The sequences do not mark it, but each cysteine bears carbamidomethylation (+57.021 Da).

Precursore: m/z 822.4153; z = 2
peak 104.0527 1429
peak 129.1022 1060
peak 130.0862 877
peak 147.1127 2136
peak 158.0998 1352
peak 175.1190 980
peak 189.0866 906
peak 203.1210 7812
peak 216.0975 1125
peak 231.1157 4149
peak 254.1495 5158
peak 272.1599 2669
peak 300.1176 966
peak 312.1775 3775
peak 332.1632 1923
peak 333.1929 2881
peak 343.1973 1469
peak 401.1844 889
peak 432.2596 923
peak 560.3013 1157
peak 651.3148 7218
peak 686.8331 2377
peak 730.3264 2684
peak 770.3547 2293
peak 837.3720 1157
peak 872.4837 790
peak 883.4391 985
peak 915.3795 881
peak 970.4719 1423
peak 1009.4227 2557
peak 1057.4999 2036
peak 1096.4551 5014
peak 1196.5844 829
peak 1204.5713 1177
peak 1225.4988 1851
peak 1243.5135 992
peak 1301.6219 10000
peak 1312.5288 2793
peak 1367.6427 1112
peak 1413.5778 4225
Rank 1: GTLAPFSSIGNTADHR
Posterior probability: 0.90
Other contenders: none in contention
Precursor error: +5.9 ppm
Intensity explained: 44%
Backbone bonds with an ion: 9 of 15
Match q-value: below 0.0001
Measured neutral mass: 1642.816 Da
Order not shown by the fragments: G1-L3, G10-D14
Peak assignments:
y12: 1301.62
y12^2: 651.31
b3-18: 254.15
y2: 312.18
b3: 272.16
y13^2: 686.83
y7: 770.35
y10: 1057.50
b4: 343.20
y9: 970.47
y11: 1204.57
internal-NT: 216.10
y8: 883.44
y1: 175.12
Probable co-eluting peptide: MVTSESGDCNMVWK, charge 2, m/z 822.34; its peaks: y1 147.11, b2 231.12, b3 332.16, y2 333.19, y3 432.26, y6 837.37, y8 1009.42, y9 1096.46, y10 1225.50, y11 1312.53, y12 1413.58

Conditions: Peptides were generated by digestion with trypsin. The instrument was Orbitrap Exploris 480, and the fragmentation method was HCD.